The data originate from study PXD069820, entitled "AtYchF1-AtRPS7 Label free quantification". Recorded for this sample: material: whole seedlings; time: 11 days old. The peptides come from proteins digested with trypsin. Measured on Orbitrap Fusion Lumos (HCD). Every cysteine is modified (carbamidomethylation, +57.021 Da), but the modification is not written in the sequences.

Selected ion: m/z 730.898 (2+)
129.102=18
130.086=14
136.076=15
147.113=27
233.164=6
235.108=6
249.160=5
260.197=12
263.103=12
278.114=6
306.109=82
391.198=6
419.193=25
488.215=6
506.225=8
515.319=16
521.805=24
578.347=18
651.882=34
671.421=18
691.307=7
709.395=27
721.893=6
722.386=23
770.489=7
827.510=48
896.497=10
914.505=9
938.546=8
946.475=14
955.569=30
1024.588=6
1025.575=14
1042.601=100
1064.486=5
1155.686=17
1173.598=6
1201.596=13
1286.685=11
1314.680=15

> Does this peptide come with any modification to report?
Yes - carbamylation on the N-terminus.

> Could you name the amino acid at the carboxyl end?
Lysine (K).

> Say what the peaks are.
1042.601 -> y10+, 306.109 -> b2+, 827.510 -> y8+, 651.882 -> y12++, 955.569 -> y9+, 147.113 -> y1+, 419.193 -> b3+, 521.805 -> y10++, 722.386 -> parent-NH3++, 671.421 -> y6+, 578.347 -> y11++, 129.102 -> y1-H2O+, 1155.686 -> y11+, 515.319 -> y5+, 1314.680 -> b12+, 946.475 -> b8+, 130.086 -> y1-NH3+, 1025.575 -> y10-NH3+, 1201.596 -> b11+, 260.197 -> y2+, 1286.685 -> a12+, 938.546 -> y9-NH3+, 506.225 -> b4+, 691.307 -> b6+, 770.489 -> y7+, 1173.598 -> a11+, 391.198 -> a3+, 278.114 -> a2+, 721.893 -> parent-H2O++, 1024.588 -> y10-H2O+, 488.215 -> b4-H2O+

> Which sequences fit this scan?
[+43.0058]-DFLSQGVRPSALK
Match confidence: fairly confident, 90%

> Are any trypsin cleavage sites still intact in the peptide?
None were missed.

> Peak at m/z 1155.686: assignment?
m/z 1155.686 corresponds to y11+, i.e. the last 11 residues (LSQGVRPSALK), charge 1+.